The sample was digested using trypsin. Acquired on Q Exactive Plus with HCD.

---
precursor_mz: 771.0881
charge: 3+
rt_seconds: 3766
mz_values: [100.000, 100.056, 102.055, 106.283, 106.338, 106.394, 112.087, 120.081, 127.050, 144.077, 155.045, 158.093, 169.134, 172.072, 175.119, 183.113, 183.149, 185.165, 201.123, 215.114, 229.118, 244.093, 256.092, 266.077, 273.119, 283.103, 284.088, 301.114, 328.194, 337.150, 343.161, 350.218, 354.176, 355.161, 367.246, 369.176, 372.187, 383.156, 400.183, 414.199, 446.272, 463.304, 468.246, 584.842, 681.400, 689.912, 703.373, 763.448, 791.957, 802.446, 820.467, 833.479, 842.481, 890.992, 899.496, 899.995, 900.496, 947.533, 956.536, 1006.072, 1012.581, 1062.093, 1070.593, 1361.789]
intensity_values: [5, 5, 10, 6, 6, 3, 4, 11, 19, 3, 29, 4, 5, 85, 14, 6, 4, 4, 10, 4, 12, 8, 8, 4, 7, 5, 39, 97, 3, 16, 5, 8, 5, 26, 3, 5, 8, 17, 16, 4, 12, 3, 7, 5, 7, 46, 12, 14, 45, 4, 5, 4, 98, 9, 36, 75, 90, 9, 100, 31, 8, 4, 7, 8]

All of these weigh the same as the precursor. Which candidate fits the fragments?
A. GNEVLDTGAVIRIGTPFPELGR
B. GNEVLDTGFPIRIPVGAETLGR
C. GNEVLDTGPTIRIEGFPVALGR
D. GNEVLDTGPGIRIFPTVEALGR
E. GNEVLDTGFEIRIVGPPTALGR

The answer is B, GNEVLDTGFPIRIPVGAETLGR. A count of matched b and y ions gives 11 for A, 18 for B, 11 for C, 11 for D and 12 for E.

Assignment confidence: almost certain
Fragment assignments: 175.12 y1 +R; 446.27 y4 +TLG; 703.37 y7 +GAE; 802.45 y8 +V; 899.50 y9 +P; 1012.58 y10 +I; 584.84 y11^2 +R; 689.91 y13^2 +PI; 763.45 y14^2 +F; 791.96 y15^2 +G; 842.48 y16^2 +T; 900.00 y17^2 +D; 956.54 y18^2 +L; 1006.07 y19^2 +V; 1070.59 y20^2 +E; 172.07 b2 +GN; 301.11 b3 +E; 400.18 b4 +V; 158.09 y1-17; 215.11 y2-17; 1361.79 y13-17; 681.40 y13-17^2; 833.48 y16-18^2; 890.99 y17-18^2; 947.53 y18-18^2; 155.05 b2-17; 283.10 b3-18; 284.09 b3-17; 383.16 b4-17; 144.08 a2; 273.12 a3; 372.19 a4; 201.12 internal EV-28; 229.12 internal EV; 244.09 internal NE; 343.16 internal NEV; 367.25 internal PIR; 102.06 Imm-E; 112.09 Imm-R-17; 120.08 Imm-F; 900.50 y17^2 isotope